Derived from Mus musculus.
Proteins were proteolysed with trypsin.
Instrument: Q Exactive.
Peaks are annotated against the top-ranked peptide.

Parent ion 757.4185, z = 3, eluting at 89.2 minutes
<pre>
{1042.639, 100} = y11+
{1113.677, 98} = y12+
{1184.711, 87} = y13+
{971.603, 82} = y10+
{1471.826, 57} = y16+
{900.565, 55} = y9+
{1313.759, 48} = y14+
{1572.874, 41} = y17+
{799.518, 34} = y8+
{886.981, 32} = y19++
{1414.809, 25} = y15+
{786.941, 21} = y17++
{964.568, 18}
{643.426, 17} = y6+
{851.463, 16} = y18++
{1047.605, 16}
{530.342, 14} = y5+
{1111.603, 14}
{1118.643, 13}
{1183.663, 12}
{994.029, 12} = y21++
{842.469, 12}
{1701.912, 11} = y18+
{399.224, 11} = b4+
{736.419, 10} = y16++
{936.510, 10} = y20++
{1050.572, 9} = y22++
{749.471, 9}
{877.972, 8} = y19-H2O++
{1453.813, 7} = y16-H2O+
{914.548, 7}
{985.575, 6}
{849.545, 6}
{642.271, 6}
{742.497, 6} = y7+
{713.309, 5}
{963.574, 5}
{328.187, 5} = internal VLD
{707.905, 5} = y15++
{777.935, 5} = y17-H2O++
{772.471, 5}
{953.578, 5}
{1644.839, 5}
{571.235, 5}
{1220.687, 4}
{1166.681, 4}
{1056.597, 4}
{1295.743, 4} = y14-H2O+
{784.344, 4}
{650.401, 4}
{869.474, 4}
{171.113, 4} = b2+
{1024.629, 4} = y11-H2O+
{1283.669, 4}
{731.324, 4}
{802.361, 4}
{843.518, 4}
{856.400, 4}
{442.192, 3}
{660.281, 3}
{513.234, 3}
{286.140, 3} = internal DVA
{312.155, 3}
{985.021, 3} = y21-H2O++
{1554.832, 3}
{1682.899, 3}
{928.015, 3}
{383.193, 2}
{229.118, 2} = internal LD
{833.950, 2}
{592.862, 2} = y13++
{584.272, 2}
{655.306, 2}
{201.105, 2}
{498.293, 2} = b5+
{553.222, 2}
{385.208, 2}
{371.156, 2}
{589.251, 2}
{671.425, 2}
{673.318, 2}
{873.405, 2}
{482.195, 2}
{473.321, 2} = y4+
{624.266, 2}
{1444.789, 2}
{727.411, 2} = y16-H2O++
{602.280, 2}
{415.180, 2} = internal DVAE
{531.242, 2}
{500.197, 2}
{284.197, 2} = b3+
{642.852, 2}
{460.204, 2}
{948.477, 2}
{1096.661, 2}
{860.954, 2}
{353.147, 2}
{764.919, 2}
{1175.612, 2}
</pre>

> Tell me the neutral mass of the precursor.
Using (m/z − 1.00728) × 3, the mass is 2269.234 Da.

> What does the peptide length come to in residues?
The peptide is 24 residues long.

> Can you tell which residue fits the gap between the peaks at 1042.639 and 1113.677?
The gap is 71.038, which matches alanine (A), residue mass 71.037.

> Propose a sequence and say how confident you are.
AVLDVAETGTEAAAATGVIGGIRK, 0.99

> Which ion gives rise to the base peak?
m/z: 1042.639 | Ion: y11+ | Description: the last 11 residues (AATGVIGGIRK), charge 1+

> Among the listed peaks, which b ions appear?
b2, b3, b4 and b5.

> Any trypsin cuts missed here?
1 skipped, after R23.